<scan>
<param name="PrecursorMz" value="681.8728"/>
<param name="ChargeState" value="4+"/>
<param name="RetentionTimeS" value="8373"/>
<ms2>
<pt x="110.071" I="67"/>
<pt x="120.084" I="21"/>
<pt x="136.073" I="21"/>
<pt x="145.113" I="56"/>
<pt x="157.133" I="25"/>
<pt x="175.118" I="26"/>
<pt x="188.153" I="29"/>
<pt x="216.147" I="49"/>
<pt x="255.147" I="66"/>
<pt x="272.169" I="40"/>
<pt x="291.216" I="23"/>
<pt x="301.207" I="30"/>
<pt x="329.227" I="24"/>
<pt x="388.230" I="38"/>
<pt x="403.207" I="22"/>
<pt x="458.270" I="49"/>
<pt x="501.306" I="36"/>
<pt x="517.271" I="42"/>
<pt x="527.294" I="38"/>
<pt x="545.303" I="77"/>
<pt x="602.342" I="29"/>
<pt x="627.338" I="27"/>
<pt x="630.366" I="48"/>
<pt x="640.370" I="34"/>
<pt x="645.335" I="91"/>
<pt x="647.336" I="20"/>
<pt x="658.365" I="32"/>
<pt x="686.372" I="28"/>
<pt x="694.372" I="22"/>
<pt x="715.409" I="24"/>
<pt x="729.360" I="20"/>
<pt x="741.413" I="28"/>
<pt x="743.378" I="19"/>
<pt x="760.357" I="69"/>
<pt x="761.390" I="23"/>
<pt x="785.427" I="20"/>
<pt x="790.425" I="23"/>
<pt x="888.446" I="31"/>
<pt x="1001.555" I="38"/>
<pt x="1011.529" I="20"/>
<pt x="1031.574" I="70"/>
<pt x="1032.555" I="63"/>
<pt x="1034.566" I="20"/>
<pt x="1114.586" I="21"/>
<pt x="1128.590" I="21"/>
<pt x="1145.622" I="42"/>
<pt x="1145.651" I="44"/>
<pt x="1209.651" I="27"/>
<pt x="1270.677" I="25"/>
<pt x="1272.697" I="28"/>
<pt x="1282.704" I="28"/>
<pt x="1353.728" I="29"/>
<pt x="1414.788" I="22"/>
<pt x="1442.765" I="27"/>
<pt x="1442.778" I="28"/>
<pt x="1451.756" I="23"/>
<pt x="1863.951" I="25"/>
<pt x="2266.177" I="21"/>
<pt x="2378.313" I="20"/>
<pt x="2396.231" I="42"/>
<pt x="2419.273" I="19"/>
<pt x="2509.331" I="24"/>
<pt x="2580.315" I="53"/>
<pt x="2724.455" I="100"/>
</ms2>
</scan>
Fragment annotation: y1 +R (175.118) | y2 +P (272.169) | y3 +M (403.207) | y5 +EL (645.335) | y6 +D (760.357) | y7 +K(itraq4) (1032.555) | y8 +I (1145.651) | y9 +H (1282.704) | y10 +A (1353.728) | y19 (2396.231) | y20 +I (2509.331) | b1 +(itraq4)-A (216.147) | b2 +I (329.227) | b3 +E (458.270) | b4 +S (545.303) | b10 (1272.697) | b11²⁺ +V (686.372) | b12 +A (1442.778) | b13²⁺ +H (790.425) | b13³⁺ (527.294) | y2-NH3 (255.147) | y5-H2O (627.338) | y8-NH3 (1128.590) | b5-H2O (640.370) | b6-H2O (741.413) | b16-H2O²⁺ (1031.574) | a1 (188.153) | a12 (1414.788) | int. K(itraq4)D (388.230) | int. K(itraq4)DE (517.271) | imm H (110.071)
Proposed sequence: (itraq4)-AIESITLDREVAHIK(itraq4)DELMPR 0.99
Formula: C113[13C]6H202N32[15N]2O36S
Calculated mass: 2723.4884 Da
Precursor error: -9.6 ppm
Intensity explained: 56%
Backbone bonds with an ion: 14 of 20
Protein: Argininosuccinate synthase (argG, A0A2W1KJF1)
Organism: Acidithiobacillus ferrooxidans
Precursor neutral mass: 2723.462 Da
Residues the ladder does not order: I5-E10, E17-L18

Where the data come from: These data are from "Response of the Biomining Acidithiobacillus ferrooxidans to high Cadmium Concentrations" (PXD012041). Taxonomy: Acidithiobacillus ferrooxidans ATCC 53993. The sample: strain: ATCC 53993; material: cells; itraq mix: control (114), adapted to 100 mM CdSO4 (115), 60 min shock in 75 mM CdSO4 (116). Enzyme: trypsin. Run on TripleTOF 5600.